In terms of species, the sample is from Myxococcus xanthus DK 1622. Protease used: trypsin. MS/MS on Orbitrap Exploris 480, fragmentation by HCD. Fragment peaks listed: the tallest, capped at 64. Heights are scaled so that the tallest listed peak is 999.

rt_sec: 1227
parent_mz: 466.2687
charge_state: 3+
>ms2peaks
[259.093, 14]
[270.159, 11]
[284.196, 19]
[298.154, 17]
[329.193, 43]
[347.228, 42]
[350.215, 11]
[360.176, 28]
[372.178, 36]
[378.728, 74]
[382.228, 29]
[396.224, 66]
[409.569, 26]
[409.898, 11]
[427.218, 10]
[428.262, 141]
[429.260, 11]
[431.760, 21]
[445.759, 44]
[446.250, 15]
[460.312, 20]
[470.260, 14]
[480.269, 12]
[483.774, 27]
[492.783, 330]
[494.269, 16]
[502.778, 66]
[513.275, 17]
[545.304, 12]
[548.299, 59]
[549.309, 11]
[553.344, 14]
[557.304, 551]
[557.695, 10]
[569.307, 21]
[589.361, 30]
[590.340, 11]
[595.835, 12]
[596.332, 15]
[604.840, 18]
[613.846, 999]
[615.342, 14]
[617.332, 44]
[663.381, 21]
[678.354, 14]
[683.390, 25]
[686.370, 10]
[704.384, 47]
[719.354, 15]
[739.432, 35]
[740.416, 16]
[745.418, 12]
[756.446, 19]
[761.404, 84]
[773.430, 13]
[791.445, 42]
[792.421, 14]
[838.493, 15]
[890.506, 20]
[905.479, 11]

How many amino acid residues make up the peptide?
It has 13 residues.

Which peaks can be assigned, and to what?
259.09	EE internal
284.20	b3
329.19	y3
350.22	y6 2+
372.18	LEE internal
378.73	y7 2+
409.57	y11 3+
428.26	y8 2+
483.77	y9-H2O 2+
492.78	y9 2+
548.30	y10-H2O 2+
557.30	y10 2+
604.84	y11-H2O 2+
613.85	y11 2+
663.38	y12 2+
756.45	y7
838.49	y8-NH3

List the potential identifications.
{"AVLEEVGLTRPGR": "99%"}
Likely also present: VKHPSEIVNVGDEITVK, charge 4, m/z 466.76; its peaks: y3 347.23, y4 460.31, b6 678.35, y6 704.38, y7 761.40, b7 791.45, b8 890.51